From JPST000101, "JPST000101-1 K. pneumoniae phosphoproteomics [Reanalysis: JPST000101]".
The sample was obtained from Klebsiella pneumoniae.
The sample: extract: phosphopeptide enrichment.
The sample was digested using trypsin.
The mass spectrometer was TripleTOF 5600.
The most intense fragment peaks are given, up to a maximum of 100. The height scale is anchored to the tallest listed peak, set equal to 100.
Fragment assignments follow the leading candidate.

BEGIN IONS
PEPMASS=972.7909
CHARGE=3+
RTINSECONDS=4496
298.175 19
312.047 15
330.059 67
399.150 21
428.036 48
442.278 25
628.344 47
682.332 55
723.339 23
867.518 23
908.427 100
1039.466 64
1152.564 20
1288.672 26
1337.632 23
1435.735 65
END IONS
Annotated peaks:
PDAD internal	399.15
b6	682.33
y7	723.34
y10	908.43
y11	1039.47
y12	1152.56
y14	1337.63
Likeliest peptide: NHAIVM(+15.99)PDADLDATVNAIMGGAFGSAGER - possible, 60%
Precursor neutral mass: 2915.351 Da